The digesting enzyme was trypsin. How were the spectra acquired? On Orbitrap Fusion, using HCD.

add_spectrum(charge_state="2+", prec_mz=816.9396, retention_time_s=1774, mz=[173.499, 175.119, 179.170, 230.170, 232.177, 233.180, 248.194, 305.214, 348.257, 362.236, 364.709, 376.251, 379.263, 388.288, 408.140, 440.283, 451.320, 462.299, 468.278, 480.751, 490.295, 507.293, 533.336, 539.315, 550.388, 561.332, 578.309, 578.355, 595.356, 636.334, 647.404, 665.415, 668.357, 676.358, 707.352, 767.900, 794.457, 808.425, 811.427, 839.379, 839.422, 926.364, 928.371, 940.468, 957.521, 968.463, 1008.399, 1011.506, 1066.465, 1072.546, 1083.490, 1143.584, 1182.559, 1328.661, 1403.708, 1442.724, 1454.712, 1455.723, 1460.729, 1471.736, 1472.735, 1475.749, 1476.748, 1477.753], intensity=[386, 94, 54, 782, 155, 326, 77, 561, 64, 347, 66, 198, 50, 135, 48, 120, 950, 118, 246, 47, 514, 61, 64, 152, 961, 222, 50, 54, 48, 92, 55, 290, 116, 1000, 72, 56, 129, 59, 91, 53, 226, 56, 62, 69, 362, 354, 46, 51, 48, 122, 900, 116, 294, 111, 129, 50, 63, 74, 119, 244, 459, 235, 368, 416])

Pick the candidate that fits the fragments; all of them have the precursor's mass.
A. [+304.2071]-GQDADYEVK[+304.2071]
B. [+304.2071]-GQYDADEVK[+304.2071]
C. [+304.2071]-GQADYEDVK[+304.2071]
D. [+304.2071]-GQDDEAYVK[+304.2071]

Answer: C ([+304.2071]-GQADYEDVK[+304.2071]). Matched b and y ions by option: 10 for A, 10 for B, 15 for C and 8 for D.

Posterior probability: 99%
Peak annotations:
451.320  y1
550.388  y2
665.415  y3
794.457  y4
957.521  y5
1072.546  y6
1143.584  y7
362.236  b1
490.295  b2
561.332  b3
676.358  b4
839.422  b5
968.463  b6
1083.490  b7
1182.559  b8
647.404  y3-18
1066.465  b7-17
462.299  a2
533.336  a3
811.427  a5
940.468  a6
808.425  p-17^2
408.140  int. DYE
305.214  whole tag